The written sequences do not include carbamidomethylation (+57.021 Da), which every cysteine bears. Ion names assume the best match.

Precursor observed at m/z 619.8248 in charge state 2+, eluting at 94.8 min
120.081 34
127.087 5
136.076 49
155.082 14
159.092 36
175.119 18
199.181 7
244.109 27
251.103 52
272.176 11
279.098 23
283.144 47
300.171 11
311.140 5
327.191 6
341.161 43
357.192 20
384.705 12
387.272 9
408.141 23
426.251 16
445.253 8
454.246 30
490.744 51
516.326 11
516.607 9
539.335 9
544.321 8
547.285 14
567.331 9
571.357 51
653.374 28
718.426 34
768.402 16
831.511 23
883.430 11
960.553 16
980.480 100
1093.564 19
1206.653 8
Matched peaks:
120.08 immonium F
136.08 immonium Y
175.12 y1
251.10 a2
279.10 b2
387.27 y3
408.14 b3
571.36 y5
718.43 y6
831.51 y7
960.55 y8
Proposed peptide: DYELFPSVIR
Probability correct: 99%
Close rivals: n/a
PTMs: none
Molecular formula: C58H87N13O17
Calculated mass: 1237.6343 Da
Backbone bonds with an ion: 6 of 9
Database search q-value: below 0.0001
Observed mass: 1237.635 Da
Stretches of unproven order: D1-Y2, P6-S7, V8-I9
Another precursor seems to contribute: FYPGWLLPDDHELVR, 3+, precursor 619.65. Ions: b2 311.14, y5 653.37, y6 768.40, y7 883.43, y8 980.48, y9 1093.56, y10 1206.65

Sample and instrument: Sample source (organism): Moorella thermoacetica ATCC 39073. The protease here was trypsin. Spectra from Orbitrap Fusion Lumos, fragmentation method HCD.